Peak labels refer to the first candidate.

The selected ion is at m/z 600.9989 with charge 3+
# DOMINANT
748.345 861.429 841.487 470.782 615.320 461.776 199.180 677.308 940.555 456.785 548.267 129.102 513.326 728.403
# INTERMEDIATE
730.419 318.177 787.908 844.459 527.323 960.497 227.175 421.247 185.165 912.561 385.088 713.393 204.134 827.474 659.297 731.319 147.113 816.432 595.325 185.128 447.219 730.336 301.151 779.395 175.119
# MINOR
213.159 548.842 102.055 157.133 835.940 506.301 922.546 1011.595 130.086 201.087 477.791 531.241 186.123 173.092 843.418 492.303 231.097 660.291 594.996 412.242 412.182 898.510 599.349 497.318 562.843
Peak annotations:
147.113  y1 +K
204.134  y2 +G
318.177  y3 +N
447.219  y4 +E
548.267  y5 +T
677.308  y6 +E
748.345  y7 +A
861.429  y8 +I
960.497  y9 +V
787.908  y15++
844.459  y16++ +L
227.175  b2 +IL
599.349  b5 +SRE
713.393  b7 +GG
841.487  b8 +K
421.247  b8++
940.555  b9 +V
470.782  b9++
527.323  b10++ +I
562.843  b11++ +A
129.102  y1-H2O
130.086  y1-NH3
186.123  y2-H2O
301.151  y3-NH3
531.241  y5-NH3
659.297  y6-H2O
730.336  y7-H2O
731.319  y7-NH3
843.418  y8-H2O
779.395  y15-NH3++
835.940  y16-NH3++
412.242  b8-H2O++
922.546  b9-H2O
461.776  b9-H2O++
199.180  a2
912.561  a9
594.996  precursor-H2O+++
595.325  precursor-NH3+++
157.133  internal-IA-CO
173.092  internal-AE-CO
185.128  internal-IA
185.165  internal-VI-CO
201.087  internal-AE
213.159  internal-VI
231.097  internal-ET
102.055  immonium E
Best hit: ILSREGGKVIAETENGK (confident)
Modifications: none
Error: +0.4 ppm
Share of listed intensity explained: 80%
Bond coverage: 13 of 16
Measured neutral mass: 1799.975 Da

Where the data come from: Sample organism: Homo sapiens. Proteins were subjected to digestion with trypsin. Precursors were fragmented using HCD; instrument: Q Exactive.